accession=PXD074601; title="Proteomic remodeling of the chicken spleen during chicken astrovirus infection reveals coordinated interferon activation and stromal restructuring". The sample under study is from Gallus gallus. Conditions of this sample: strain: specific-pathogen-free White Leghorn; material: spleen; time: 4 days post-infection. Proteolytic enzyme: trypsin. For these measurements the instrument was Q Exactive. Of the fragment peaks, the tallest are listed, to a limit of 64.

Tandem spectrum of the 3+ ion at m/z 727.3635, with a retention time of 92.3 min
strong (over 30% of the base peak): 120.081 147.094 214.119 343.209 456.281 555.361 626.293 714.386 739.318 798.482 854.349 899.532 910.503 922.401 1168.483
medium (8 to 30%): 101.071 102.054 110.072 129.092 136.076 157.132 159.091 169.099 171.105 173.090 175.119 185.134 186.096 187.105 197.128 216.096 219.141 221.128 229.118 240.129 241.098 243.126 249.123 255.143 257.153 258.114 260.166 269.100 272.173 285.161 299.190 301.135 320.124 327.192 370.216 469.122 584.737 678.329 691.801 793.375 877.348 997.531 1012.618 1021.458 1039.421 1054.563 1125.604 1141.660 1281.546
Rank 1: HMDGGQIDGQEITATAVLAPR
How sure: firm, 99%
Mods: none | Elemental formula: C91H150N28O32S | Precursor mass error: -0.2 ppm | Matched intensity: 37% | Backbone bonds with an ion: 10 of 20 | From protein: RNA binding protein with serine rich domain 1 (RNPS1, E1BV45) | Position in protein: 199-219 | Organism: Gallus gallus | Order taken from the database: H1-I7, G9-Q10, A14-A16, V17-L18
Marked peaks:
ion	m/z
y9	899.532
b11	1168.483
y8	798.482
y5	555.361
b7	739.318
y3	343.209
b8	854.349
b11^2	584.737
y10	1012.618
b10	1039.421
y2	272.173
immonium H	110.072
immonium Q	101.071
y2-NH3	255.143
y11	1141.660
y1	175.119
b13^2	691.801
b12	1281.546
immonium E	102.054